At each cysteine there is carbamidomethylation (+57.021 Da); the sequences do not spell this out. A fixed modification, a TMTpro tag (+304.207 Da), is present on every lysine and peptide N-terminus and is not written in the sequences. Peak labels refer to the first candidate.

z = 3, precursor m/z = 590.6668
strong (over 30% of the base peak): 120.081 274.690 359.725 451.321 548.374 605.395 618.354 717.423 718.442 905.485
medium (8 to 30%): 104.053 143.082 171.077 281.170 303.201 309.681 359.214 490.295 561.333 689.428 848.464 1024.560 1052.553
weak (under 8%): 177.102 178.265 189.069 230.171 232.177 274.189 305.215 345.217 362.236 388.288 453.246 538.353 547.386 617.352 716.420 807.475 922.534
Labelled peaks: 451.321 -> y1, 548.374 -> y2, 274.690 -> y2 2+, 605.395 -> y3, 303.201 -> y3 2+, 718.442 -> y4, 359.725 -> y4 2+, 922.534 -> y6, 362.236 -> b1, 490.295 -> b2, 561.333 -> b3, 618.354 -> b4, 717.423 -> b5, 848.464 -> b6, 905.485 -> b7, 1052.553 -> b8, 689.428 -> a5, 1024.560 -> a8, 143.082 -> int P(+15.99)G-CO, 171.077 -> int P(+15.99)G, 189.069 -> int MG, 104.053 -> imm M, 120.081 -> imm F, 305.215 -> intact tag
Peptide: GQAGVMGFP(+15.99)GPK
Estimated probability: 0.99
PTMs: oxidation on P9
Molecular formula: C67[13C]14H130N16[15N]4O21S
Share of listed intensity explained: 89%
Protein match: Collagen alpha-1(I) chain (Col1a1, P11087)
Residues whose order the peaks leave open: none

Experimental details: Origin (species): Mus musculus. The sample: material: heart. The peptides result from digestion with trypsin. Spectra from Orbitrap Fusion Lumos, fragmentation method HCD.